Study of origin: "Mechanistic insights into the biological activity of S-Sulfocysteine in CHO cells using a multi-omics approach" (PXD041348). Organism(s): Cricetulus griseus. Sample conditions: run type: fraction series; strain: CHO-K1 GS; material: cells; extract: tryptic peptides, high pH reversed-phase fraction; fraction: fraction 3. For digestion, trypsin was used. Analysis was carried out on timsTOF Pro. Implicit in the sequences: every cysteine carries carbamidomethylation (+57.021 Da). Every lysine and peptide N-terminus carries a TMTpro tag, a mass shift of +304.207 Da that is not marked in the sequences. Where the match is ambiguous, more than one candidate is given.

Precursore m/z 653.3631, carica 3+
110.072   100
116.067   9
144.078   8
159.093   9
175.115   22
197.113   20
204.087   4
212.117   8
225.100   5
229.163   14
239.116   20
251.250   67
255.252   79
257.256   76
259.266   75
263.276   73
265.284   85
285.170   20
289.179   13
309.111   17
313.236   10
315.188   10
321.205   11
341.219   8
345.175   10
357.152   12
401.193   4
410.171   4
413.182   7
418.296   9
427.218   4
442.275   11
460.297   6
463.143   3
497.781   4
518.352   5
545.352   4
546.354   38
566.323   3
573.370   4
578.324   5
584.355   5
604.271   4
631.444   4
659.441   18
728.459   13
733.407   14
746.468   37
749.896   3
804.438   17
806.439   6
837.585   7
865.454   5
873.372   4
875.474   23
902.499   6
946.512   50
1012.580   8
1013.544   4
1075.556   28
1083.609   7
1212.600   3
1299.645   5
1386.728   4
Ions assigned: 110.072 = immonium H, 946.512 = y9, 546.354 = b2, 746.468 = b4, 1075.556 = y10, 875.474 = y8, 659.441 = b3, 804.438 = y7, 733.407 = y6, 728.459 = b4-H2O, 442.275 = b5++, 418.296 = b1, 1012.580 = b6, 1083.609 = b7, 460.297 = y4, 1299.645 = y12, 518.352 = a2, 573.370 = y5, 631.444 = a3, 497.781 = b6-H2O++, 1212.600 = y11, 749.896 = b11++
Putative peptide: LQISHEAAACITALR
How sure: 0.99
Monoisotopic mass: 1957.0740 Da; Share of listed intensity explained: 35%; Bonds covered: 11 of 14; Observed mass: 1957.067 Da; Order taken from the database: T12-R15